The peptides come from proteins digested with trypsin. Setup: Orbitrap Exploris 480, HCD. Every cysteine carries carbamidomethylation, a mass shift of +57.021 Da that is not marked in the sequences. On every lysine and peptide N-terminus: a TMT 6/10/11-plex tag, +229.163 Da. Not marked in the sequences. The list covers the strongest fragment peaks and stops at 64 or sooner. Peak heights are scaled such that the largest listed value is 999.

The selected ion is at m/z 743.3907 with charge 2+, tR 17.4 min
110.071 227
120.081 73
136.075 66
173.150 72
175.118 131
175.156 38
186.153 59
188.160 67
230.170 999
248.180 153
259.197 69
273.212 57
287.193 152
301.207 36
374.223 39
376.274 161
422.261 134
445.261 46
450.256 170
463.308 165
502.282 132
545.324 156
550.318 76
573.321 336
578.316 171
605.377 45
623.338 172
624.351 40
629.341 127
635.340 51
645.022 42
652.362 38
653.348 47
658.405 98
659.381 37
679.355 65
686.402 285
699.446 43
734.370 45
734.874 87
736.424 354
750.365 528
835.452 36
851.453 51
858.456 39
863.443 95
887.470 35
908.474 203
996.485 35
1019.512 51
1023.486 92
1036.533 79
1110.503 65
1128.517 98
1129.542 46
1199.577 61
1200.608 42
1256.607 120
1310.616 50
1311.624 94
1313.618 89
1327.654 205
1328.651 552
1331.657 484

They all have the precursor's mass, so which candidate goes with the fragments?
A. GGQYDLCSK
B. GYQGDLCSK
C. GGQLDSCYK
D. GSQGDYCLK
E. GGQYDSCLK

GYQGDLCSK (B). Number of matched b and y ions: 12 for A, 16 for B, 4 for C, 6 for D and 8 for E.

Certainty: 0.99
Fragment matches: 376.274 [y1] | 463.308 [y2] | 623.338 [y3] | 736.424 [y4] | 851.453 [y5] | 908.474 [y6] | 1036.533 [y7] | 1199.577 [y8] | 287.193 [b1] | 450.256 [b2] | 578.316 [b3] | 635.340 [b4] | 750.365 [b5] | 863.443 [b6] | 1023.486 [b7] | 1110.503 [b8] | 1019.512 [y7-NH3] | 259.197 [a1] | 422.261 [a2] | 550.318 [a3] | 835.452 [a6] | 734.874 [prec-NH3++] | 136.075 [imm(Y)] | 230.170 [tag ion]